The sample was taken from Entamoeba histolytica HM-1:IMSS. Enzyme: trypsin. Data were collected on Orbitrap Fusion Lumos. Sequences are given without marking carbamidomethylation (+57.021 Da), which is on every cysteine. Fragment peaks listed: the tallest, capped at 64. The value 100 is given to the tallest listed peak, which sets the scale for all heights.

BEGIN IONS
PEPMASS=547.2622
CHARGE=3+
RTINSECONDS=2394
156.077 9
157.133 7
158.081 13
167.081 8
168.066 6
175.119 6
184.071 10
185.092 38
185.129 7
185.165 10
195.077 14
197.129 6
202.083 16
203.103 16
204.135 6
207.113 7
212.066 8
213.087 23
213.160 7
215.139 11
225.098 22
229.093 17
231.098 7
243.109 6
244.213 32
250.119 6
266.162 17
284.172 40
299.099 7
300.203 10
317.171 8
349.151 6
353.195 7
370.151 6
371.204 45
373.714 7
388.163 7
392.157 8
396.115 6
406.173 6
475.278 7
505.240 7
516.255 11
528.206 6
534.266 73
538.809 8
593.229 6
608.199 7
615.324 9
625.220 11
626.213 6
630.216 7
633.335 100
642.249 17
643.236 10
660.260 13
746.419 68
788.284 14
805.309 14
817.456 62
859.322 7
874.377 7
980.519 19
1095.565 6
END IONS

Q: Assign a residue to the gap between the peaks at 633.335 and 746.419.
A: Here the gap is 113.084, a match for leucine or isoleucine (L/I) with its residue mass of 113.084.

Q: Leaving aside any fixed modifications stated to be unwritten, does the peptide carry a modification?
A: No reportable modification.

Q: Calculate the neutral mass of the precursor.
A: 1638.765 Da, the result of (m/z minus 1.00728) times 3.

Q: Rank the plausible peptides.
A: {"ETSNNNYAIVYSHK": "99%"}

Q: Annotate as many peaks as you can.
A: internal-AI-CO at 157.133, internal-SN-H2O at 184.071, internal-AI at 185.129, internal-IV-CO at 185.165, internal-SN at 202.083, a2 at 203.103, b2-H2O at 213.087, internal-IV at 213.160, internal-SH at 225.098, internal-NN at 229.093, b2 at 231.098, y2-H2O at 266.162, y2 at 284.172, y5 2+ at 317.171, internal-NYA at 349.151, y3-H2O at 353.195, internal-YSH-H2O at 370.151, y3 at 371.204, y6 2+ at 373.714, internal-YSH at 388.163, internal-NNY at 392.157, y4-H2O at 516.255, b5-H2O at 528.206, y4 at 534.266, y5-H2O at 615.324, y5 at 633.335, b6-H2O at 642.249, b6-NH3 at 643.236, b6 at 660.260, y6 at 746.419, b7-H2O at 805.309, y7 at 817.456, y8 at 980.519

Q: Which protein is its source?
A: Sec 13 protein, putative (EHI_001050, A0A8U0WPV8), residues 70 to 83.

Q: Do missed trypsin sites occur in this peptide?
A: None were missed.

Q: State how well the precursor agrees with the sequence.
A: Theoretical m/z = 547.2619, thus error = +0.6 ppm.

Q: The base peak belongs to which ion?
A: The peak at m/z 633.335 is assigned to y5, which represents the last 5 residues (VYSHK), charge 1+.